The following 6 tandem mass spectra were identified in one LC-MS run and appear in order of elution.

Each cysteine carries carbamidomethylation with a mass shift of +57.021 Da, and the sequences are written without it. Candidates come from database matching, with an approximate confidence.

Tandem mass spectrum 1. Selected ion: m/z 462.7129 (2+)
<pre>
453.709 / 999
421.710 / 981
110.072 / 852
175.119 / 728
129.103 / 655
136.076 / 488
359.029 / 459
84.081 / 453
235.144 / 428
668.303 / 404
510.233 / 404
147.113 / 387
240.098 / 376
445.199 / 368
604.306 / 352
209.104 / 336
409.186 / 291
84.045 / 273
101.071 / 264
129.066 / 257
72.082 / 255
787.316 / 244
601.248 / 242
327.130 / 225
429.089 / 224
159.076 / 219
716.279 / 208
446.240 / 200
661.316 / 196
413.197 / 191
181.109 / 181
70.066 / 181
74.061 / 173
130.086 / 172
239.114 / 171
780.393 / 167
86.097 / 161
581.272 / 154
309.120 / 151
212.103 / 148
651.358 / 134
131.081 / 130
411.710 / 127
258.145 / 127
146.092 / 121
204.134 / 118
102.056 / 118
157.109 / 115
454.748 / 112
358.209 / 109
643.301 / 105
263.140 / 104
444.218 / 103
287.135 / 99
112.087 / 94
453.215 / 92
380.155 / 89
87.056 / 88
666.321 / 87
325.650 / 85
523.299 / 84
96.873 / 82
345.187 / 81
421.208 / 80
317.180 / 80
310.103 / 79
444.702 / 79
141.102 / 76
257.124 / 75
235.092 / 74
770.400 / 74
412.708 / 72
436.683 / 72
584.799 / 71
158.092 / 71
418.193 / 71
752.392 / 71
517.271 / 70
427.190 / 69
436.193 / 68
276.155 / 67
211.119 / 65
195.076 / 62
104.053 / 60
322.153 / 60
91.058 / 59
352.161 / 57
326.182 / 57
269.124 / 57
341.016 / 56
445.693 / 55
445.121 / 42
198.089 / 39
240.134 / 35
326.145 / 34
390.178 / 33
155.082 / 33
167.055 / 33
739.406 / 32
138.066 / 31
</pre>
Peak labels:
| m/z | ion |
|---|---|
| 175.119 | y1 +R |
| 322.153 | y2 +M[+15.9949] |
| 409.186 | y3 +S |
| 510.233 | y4 +T |
| 581.272 | y5 +A |
| 668.303 | y6 +S |
| 257.124 | b2 +QQ |
| 157.109 | y1-H2O |
| 158.092 | y1-NH3 |
| 345.187 | y3-CH4SO |
| 517.271 | y5-CH4SO |
| 604.306 | y6-CH4SO |
| 325.650 | y6-H2O(2+) |
| 239.114 | b2-H2O |
| 240.098 | b2-NH3 |
| 326.145 | b3-H2O |
| 327.130 | b3-NH3 |
| 101.071 | a1 |
| 453.709 | prec-H2O(2+) |
| 269.124 | int(QSA-H2O) |
| 287.135 | int(QSA) |
| 74.061 | immonium T |
| 84.045 | immonium Q-NH3 |
| 104.053 | immonium M |
| 112.087 | immonium R-NH3 |
ID: QQSATSM[+15.9949]R
Probability correct: 99%
Competing matches: none
Chemical formula: C34H61N13O15S | Monoisotopic mass: 923.4131 Da

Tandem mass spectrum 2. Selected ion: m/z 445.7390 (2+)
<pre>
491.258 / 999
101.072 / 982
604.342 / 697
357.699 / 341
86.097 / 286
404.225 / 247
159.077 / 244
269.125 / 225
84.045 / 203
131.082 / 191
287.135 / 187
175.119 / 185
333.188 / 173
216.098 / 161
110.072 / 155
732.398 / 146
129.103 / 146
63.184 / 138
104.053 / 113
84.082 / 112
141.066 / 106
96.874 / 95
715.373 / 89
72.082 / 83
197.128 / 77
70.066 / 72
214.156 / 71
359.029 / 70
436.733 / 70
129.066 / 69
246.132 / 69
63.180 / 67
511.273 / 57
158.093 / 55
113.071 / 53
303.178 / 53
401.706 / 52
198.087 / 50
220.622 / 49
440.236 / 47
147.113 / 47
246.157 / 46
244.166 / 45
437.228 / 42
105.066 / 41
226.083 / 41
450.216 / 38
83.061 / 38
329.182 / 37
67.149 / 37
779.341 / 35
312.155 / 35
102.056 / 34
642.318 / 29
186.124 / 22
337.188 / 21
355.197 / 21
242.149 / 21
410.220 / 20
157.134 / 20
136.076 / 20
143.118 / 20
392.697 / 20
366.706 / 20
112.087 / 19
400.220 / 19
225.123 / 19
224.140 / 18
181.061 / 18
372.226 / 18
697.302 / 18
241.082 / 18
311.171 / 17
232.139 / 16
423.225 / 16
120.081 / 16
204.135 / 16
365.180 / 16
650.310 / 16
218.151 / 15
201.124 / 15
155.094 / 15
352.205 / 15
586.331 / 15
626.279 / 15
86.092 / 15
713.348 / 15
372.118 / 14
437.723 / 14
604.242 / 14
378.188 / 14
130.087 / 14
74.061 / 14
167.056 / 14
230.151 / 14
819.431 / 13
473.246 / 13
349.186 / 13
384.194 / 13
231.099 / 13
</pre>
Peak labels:
| m/z | ion |
|---|---|
| 175.119 | y1 +R |
| 232.139 | y2 +G |
| 333.188 | y3 +T |
| 404.225 | y4 +A |
| 732.398 | y8 |
| 366.706 | y8(2+) |
| 819.431 | y9 +S |
| 410.220 | y9(2+) |
| 159.077 | b2 +AS |
| 216.098 | b3 +G |
| 158.093 | y1-NH3 |
| 715.373 | y8-NH3 |
| 357.699 | y8-H2O(2+) |
| 401.706 | y9-NH3(2+) |
| 141.066 | b2-H2O |
| 198.087 | b3-H2O |
| 131.082 | a2 |
| 436.733 | prec-H2O(2+) |
| 437.228 | prec-NH3(2+) |
| 329.182 | int(GVTA) |
| 72.082 | immonium V |
| 74.061 | immonium T |
| 112.087 | immonium R-NH3 |
ID: ASGVTAATGR
Probability correct: 90%
Competing matches: none
Chemical formula: C35H63N13O14 | Monoisotopic mass: 889.4617 Da

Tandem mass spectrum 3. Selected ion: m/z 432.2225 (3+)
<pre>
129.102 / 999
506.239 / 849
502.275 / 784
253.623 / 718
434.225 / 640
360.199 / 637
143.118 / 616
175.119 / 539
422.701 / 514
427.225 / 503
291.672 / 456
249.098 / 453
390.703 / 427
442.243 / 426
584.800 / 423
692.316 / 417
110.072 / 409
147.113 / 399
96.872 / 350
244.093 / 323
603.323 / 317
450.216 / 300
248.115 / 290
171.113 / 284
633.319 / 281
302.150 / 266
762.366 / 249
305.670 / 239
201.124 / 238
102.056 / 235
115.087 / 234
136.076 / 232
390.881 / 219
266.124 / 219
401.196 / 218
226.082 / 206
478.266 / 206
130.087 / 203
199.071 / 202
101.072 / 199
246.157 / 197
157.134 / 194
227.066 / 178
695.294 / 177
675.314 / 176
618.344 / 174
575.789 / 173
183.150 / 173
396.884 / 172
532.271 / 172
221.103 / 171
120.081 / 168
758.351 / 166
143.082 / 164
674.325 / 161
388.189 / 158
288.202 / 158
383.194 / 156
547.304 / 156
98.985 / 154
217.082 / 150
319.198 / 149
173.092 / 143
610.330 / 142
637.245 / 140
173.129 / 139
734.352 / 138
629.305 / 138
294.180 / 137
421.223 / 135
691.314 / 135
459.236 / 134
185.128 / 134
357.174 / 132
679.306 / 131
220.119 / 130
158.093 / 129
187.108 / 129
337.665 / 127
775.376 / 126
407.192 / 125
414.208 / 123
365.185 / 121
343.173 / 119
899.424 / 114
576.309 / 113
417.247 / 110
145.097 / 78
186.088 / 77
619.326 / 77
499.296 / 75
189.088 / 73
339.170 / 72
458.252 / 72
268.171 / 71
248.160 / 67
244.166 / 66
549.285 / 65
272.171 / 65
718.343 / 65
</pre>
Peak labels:
| m/z | ion |
|---|---|
| 175.119 | y1 +R |
| 246.157 | y2 +A |
| 360.199 | y3 +N |
| 502.275 | y5 +AA |
| 603.323 | y6 +T |
| 718.343 | y7 +D |
| 266.124 | b2 +QH |
| 158.093 | y1-NH3 |
| 343.173 | y3-NH3 |
| 414.208 | y4-NH3 |
| 401.196 | y8-H2O(2+) |
| 248.115 | b2-H2O |
| 249.098 | b2-NH3 |
| 458.252 | b4-H2O |
| 459.236 | b4-NH3 |
| 674.325 | b6-H2O |
| 675.314 | b6-NH3 |
| 337.665 | b6-H2O(2+) |
| 775.376 | b7-H2O |
| 388.189 | b7-H2O(2+) |
| 101.072 | a1 |
| 110.072 | immonium H |
ID: QHPLTDTAANAR
Probability correct: 99%
Competing matches: none
Chemical formula: C53H87N19O19 | Monoisotopic mass: 1293.6426 Da

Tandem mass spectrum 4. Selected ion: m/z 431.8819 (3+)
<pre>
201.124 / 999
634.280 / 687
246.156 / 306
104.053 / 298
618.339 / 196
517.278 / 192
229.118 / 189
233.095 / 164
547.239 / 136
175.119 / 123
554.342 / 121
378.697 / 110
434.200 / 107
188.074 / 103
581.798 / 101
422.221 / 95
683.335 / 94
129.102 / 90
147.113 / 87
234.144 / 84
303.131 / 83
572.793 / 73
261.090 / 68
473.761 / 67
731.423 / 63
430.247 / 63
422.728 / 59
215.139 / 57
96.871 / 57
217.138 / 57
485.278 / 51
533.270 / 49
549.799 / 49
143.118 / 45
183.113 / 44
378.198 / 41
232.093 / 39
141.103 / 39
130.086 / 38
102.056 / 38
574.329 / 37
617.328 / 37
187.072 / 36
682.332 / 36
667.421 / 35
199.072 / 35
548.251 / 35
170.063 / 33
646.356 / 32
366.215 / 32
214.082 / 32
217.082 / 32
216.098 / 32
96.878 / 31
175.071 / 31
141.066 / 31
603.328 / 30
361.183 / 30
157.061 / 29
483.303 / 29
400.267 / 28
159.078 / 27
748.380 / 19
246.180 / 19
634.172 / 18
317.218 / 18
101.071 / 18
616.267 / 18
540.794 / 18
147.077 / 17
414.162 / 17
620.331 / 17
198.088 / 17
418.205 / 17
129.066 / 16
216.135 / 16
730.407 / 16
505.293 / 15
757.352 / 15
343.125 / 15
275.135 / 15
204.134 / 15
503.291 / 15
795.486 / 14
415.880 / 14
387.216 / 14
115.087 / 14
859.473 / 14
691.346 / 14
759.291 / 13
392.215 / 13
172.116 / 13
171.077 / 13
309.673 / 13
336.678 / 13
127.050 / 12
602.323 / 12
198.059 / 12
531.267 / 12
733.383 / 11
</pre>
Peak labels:
| m/z | ion |
|---|---|
| 147.113 | y1 +K |
| 400.267 | y3 +RP |
| 618.339 | y5 +AM[+15.9949] |
| 309.673 | y5(2+) |
| 731.423 | y6 +I |
| 366.215 | y6(2+) |
| 430.247 | y8(2+) +GA |
| 473.761 | y9(2+) +S |
| 517.278 | y10(2+) +S |
| 581.798 | y11(2+) +E |
| 261.090 | b2 +ME |
| 129.102 | y1-H2O |
| 130.086 | y1-NH3 |
| 483.303 | y4-CH4SO |
| 554.342 | y5-CH4SO |
| 667.421 | y6-CH4SO |
| 795.486 | y8-CH4SO |
| 485.278 | y10-CH4SO(2+) |
| 549.799 | y11-CH4SO(2+) |
| 572.793 | y11-H2O(2+) |
| 233.095 | a2 |
| 198.088 | int(SGA-H2O) |
| 214.082 | int(SSG-H2O) |
| 216.098 | int(SGA) |
| 232.093 | int(SSG) |
| 303.131 | int(SSGA) |
| 102.056 | immonium E |
| 104.053 | immonium M |
ID: MESSGAIAM[+15.9949]RPK
Probability correct: 99%
Competing matches: none
Chemical formula: C52H92N16O18S2 | Monoisotopic mass: 1292.6217 Da

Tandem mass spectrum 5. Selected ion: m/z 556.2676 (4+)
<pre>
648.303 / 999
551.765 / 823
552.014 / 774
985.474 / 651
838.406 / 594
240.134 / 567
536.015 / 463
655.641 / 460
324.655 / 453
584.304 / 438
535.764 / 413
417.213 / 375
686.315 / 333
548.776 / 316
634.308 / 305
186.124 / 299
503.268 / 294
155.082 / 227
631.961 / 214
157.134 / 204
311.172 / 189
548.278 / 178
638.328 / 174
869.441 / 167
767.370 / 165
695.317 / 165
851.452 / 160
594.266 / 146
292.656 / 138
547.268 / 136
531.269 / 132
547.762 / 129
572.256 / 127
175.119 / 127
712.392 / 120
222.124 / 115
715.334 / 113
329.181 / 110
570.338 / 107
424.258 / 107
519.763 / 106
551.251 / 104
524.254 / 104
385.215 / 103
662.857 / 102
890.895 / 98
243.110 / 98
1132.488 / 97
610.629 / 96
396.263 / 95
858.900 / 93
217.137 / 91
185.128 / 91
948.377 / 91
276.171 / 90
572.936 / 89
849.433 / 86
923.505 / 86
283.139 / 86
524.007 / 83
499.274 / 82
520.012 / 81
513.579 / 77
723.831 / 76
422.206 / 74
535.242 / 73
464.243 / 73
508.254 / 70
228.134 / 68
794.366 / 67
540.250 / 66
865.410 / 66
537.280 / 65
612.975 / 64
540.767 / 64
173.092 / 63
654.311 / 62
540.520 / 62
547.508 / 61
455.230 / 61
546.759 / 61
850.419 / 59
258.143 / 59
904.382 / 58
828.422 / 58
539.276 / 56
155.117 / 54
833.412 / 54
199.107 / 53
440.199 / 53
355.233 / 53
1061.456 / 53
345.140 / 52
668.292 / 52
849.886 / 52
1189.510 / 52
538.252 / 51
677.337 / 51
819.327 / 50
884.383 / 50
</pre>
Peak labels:
| m/z | ion |
|---|---|
| 422.206 | y3 +QM[+15.9949]K |
| 551.251 | y4 +E |
| 648.303 | y5 +P |
| 324.655 | y5(2+) |
| 833.412 | y7 +GK |
| 417.213 | y7(2+) |
| 531.269 | y9(2+) +LD |
| 890.895 | y15(2+) |
| 594.266 | y15(3+) |
| 631.961 | y16(3+) +I |
| 655.641 | y17(3+) +A |
| 524.007 | y18(4+) +K |
| 258.143 | b2 +EK |
| 329.181 | b3 +A |
| 695.317 | b12(2+) |
| 723.831 | b13(2+) +G |
| 584.304 | y5-CH4SO |
| 292.656 | y5-CH4SO(2+) |
| 385.215 | y7-CH4SO(2+) |
| 715.334 | y12-H2O(2+) |
| 858.900 | y15-CH4SO(2+) |
| 240.134 | b2-H2O |
| 311.172 | b3-H2O |
| 424.258 | b4-H2O |
| 572.256 | b10-H2O(2+) |
| 686.315 | b12-H2O(2+) |
| 551.765 | prec-H2O(4+) |
| 552.014 | prec-NH3(4+) |
| 157.134 | int(AI-CO) |
| 185.128 | int(AI) |
| 186.124 | int(GK) |
| 524.254 | y18(4+) M+1 |
ID: EKAIEM[+15.9949]GRDDLDGKPEQM[+15.9949]K
Probability correct: 99%
Competing matches: none
Chemical formula: C90H152N26O35S2 | Monoisotopic mass: 2221.0355 Da

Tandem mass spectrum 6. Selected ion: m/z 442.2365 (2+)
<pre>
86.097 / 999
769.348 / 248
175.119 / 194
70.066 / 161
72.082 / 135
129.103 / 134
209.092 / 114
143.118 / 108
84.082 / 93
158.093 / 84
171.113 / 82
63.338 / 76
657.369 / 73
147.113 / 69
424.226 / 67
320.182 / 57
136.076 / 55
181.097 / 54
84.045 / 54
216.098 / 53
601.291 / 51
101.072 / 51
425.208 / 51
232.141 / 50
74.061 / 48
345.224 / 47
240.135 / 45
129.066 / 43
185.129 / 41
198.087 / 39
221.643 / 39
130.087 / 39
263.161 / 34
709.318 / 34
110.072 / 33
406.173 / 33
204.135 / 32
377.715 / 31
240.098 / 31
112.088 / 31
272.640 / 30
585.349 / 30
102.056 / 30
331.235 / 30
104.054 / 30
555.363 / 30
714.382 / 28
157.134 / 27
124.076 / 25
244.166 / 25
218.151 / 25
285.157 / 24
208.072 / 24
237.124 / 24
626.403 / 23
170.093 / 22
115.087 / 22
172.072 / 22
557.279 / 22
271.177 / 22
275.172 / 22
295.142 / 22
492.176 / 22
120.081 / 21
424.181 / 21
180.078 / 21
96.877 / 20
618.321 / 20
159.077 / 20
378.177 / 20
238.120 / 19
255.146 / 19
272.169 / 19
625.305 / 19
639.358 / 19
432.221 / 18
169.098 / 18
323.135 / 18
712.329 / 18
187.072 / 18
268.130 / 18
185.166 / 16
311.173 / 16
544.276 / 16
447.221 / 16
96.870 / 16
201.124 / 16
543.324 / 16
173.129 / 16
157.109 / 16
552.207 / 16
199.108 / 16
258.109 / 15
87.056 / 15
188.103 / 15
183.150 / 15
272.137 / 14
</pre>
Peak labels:
| m/z | ion |
|---|---|
| 175.119 | y1 +R |
| 232.141 | y2 +G |
| 345.224 | y3 +L |
| 221.643 | y4(2+) +P |
| 543.324 | y5 +T |
| 272.169 | y5(2+) |
| 657.369 | y7 +GG |
| 377.715 | y8(2+) +P |
| 157.109 | y1-H2O |
| 158.093 | y1-NH3 |
| 263.161 | y5-H2O(2+) |
| 639.358 | y7-H2O |
| 320.182 | y7-H2O(2+) |
| 209.092 | b2-H2O |
| 323.135 | b4-H2O |
| 424.181 | b5-H2O |
| 102.056 | a1 |
| 199.108 | a2 |
| 143.118 | int(LG-CO) |
| 159.077 | int(GT) |
| 171.113 | int(LG) |
| 198.087 | int(GGT-H2O) |
| 216.098 | int(GGT) |
| 70.066 | immonium P |
| 74.061 | immonium T |
| 84.045 | immonium E-H2O |
| 86.097 | immonium L/I |
| 112.088 | immonium R-NH3 |
ID: EPGGTPLGR
Probability correct: 95%
Competing matches: none
Chemical formula: C37H62N12O13 | Monoisotopic mass: 882.4559 Da

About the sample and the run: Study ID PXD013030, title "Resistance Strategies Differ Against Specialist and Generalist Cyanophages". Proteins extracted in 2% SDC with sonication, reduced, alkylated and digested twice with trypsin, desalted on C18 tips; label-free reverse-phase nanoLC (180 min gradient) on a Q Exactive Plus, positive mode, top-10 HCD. Experimental condition: organism: Synechococcus; treatment: cyanophage infection. Enzyme used for proteolysis: trypsin. Which fragmentation method? HCD.